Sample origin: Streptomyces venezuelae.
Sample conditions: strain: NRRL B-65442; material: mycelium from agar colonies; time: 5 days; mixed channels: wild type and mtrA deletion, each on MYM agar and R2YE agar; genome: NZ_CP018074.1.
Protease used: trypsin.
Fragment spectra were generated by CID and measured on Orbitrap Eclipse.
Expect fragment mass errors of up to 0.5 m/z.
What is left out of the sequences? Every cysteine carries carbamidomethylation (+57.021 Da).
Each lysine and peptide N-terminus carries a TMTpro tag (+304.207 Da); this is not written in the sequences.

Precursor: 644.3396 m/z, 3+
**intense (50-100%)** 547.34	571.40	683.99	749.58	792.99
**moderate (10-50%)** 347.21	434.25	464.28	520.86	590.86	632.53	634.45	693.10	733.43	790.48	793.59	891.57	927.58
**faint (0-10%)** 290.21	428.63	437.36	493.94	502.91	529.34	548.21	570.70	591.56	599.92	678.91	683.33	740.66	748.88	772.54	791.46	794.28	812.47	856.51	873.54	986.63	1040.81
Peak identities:
290.21 y2
347.21 y3
434.25 y4
547.34 y5
733.43 y7
790.48 y8
891.57 y9
502.91 y10++
856.51 b5
927.58 b6
464.28 b6++
520.86 b7++
571.40 b8++
599.92 b9++
693.10 b11++
749.58 b12++
792.99 b13++
772.54 y8-H2O
873.54 y9-H2O
437.36 y9-H2O++
986.63 y10-H2O
493.94 y10-H2O++
590.86 b9-H2O++
634.45 b10-H2O++
683.99 b11-H2O++
740.66 b12-H2O++
812.47 b14-H2O++
548.21 y5 isotope
791.46 y8 isotope
Assignment: SVSDYALTGSVISGDR - 0.99
Elemental formula: C76[13C]7H136N20[15N]2O30
Species: Streptomyces venezuelae
Specificity: one end was not made by the enzyme
Residues the ladder does not order: S1-Y5, S10-V11, D15-R16